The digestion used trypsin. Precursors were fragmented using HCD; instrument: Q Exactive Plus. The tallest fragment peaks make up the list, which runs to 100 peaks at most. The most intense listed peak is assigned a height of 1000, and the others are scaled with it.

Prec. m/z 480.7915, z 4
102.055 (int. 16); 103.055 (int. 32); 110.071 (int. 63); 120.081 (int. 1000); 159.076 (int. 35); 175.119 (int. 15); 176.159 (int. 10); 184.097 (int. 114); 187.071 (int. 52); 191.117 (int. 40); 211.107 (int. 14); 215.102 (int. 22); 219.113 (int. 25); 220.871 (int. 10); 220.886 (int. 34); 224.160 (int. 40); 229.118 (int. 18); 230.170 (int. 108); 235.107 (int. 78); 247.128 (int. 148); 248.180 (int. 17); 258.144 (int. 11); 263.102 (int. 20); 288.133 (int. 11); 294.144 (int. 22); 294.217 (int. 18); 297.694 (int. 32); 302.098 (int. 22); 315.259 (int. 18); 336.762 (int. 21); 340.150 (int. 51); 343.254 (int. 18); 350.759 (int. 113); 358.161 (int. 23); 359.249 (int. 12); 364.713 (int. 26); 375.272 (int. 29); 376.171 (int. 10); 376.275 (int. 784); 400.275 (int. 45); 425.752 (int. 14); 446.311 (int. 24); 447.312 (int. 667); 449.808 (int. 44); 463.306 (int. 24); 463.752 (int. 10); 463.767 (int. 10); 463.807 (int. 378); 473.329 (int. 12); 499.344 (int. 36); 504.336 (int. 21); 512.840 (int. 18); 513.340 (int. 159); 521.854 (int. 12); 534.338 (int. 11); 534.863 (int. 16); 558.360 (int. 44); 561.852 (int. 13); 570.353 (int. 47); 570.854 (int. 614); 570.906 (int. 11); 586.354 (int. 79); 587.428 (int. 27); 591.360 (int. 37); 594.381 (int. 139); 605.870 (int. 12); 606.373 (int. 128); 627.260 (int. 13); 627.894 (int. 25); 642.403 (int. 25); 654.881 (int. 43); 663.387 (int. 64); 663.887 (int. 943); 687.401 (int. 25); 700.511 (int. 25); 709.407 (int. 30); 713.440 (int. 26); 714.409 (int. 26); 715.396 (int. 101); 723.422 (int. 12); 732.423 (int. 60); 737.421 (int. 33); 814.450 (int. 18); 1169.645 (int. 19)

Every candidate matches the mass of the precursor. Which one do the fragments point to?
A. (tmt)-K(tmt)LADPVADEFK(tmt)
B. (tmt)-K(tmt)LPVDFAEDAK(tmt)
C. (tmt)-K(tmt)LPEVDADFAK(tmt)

C ((tmt)-K(tmt)LPEVDADFAK(tmt)). The number of matched b and y ions is 5 for A, 8 for B and 16 for C.

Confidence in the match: 0.99
Peak annotations:
ion	m/z
y(1) +K(tmt)	376.275
y(2) +A	447.312
y(2)++	224.160
y(3) +F	594.381
y(3)++	297.694
y(4) +D	709.407
b(1) +(tmt)-K(tmt)	587.428
b(1)++	294.217
b(2) +L	700.511
b(2)++	350.759
b(4)++ +PE	463.807
b(5)++ +V	513.340
b(6)++ +D	570.854
b(7)++ +A	606.373
b(8)++ +D	663.887
b(9)++ +F	737.421
y(1)-NH3	359.249
b(5)-H2O++	504.336
b(6)-H2O++	561.852
b(8)-H2O++	654.881
internal-DA-CO	159.076
internal-DA	187.071
internal-FA-CO	191.117
internal-EV-H2O	211.107
internal-VD	215.102
internal-FA	219.113
internal-EV	229.118
internal-DF-CO	235.107
internal-DF	263.102
internal-DAD	302.098
internal-PEVDAD	627.260
immonium E	102.055
immonium F	120.081
whole tag	230.170